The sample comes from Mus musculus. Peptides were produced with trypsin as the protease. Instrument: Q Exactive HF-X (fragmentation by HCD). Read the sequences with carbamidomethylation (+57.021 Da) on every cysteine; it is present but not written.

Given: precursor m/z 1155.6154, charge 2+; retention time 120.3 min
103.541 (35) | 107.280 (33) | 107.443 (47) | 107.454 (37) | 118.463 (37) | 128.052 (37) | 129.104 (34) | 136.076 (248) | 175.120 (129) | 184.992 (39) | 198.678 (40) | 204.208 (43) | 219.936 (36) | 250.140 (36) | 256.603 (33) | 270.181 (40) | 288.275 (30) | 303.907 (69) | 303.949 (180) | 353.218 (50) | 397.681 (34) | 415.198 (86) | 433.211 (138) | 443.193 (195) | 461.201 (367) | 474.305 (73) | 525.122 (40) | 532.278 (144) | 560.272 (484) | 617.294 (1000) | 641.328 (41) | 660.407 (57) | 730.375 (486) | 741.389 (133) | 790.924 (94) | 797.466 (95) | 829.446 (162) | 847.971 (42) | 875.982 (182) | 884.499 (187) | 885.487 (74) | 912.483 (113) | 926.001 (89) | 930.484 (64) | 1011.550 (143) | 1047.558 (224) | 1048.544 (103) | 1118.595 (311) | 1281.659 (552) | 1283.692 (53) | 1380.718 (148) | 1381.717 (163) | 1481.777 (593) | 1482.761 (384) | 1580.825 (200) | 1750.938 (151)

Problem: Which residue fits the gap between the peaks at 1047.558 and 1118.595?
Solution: The spacing comes out at 71.037. That corresponds to alanine (A), residue mass 71.037.

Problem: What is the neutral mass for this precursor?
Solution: 2309.216 Da [(m/z − 1.00728) × 2].

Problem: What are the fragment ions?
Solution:
y1 +R: 175.12
y4 +SLV: 474.31
y6 +SV: 660.41
y7 +H: 797.47
y8 +S: 884.50
y9 +Y: 1047.56
y10 +A: 1118.60
y11 +Y: 1281.66
y11++: 641.33
y12 +V: 1380.72
y13 +T: 1481.78
y13++: 741.39
y14 +V: 1580.83
y14++: 790.92
y16 +GL: 1750.94
y16++: 875.98
b4: 461.20
b5 +V: 560.27
b6 +G: 617.29
b7 +L: 730.38
b8 +V: 829.45
b9 +T: 930.48
b4-H2O: 443.19
b9-H2O: 912.48
b10-H2O: 1011.55
a4: 433.21
a5: 532.28
internal-VGL: 270.18
imm Y: 136.08
y12 isotope: 1381.72

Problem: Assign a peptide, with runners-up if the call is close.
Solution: (pyro)-QVSYVGLVTVYAYSHSVSLVR, near certain

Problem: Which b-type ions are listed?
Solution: b4, b5, b6, b7, b8 and b9.